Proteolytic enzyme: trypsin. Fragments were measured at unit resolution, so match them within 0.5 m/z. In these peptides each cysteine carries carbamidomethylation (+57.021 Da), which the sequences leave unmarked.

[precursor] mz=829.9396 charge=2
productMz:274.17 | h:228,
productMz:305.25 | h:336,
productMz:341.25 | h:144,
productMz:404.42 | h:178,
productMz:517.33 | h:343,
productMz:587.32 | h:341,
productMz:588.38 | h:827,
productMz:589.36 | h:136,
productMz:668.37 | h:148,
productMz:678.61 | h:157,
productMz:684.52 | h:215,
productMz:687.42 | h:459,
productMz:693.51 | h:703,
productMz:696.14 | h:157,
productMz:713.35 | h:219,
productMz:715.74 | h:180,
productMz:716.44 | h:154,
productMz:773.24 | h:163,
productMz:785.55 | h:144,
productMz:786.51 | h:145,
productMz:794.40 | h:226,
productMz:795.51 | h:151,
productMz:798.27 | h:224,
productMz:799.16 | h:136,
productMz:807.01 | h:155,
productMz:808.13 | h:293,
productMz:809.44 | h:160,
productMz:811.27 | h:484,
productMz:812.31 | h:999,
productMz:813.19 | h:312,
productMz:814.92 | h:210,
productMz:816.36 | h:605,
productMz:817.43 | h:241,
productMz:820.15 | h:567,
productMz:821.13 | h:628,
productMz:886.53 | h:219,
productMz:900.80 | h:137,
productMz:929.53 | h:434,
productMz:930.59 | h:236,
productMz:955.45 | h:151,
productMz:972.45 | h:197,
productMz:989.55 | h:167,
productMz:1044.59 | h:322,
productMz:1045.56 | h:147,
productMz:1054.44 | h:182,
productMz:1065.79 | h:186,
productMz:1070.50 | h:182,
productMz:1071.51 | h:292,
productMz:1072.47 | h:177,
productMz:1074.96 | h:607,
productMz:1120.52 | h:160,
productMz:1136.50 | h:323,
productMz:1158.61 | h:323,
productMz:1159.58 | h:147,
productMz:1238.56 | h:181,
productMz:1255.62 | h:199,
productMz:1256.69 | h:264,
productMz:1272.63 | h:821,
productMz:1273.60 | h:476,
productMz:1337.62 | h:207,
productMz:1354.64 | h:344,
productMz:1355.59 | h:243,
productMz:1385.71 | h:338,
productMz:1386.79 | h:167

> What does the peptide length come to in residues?
Its length is 15 residues.

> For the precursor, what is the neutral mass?
It comes to 1657.865 Da, via (m/z − 1.00728) × 2.

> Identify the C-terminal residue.
The residue is lysine (K).

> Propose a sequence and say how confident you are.
- SWINNDLEVALVGTK (confidence 0.99)

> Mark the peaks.
y3 305.25, y5 517.33, y6 588.38, y7 687.42, y8 816.36, y9 929.53, y10 1044.59, y11 1158.61, y12 1272.63, y13 1385.71, y13^2+ 693.51, y14^2+ 786.51, b2 274.17, b8 972.45, b9 1071.51, b11 1255.62, b12 1354.64, y13-H2O^2+ 684.52, b6-NH3 713.35, b8-NH3 955.45, b9-NH3 1054.44, b11-NH3 1238.56, b12-NH3 1337.62, a5 587.32, p-H2O^2+ 821.13, y6 isotope 589.36, y8 isotope 817.43, y9 isotope 930.59, y10 isotope 1045.56, b9 isotope 1072.47, y11 isotope 1159.58, y12 isotope 1273.60, b12 isotope 1355.59, y13 isotope 1386.79

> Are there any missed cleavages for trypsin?
No.

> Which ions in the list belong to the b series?
b2, b8, b9, b11 and b12.

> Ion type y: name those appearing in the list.
y3, y5, y6, y7, y8, y9, y10, y11, y12, y13 and y14.

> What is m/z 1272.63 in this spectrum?
The ion y12 gives the peak at m/z 1272.63; it corresponds to the last 12 residues (NNDLEVALVGTK), charge 1+.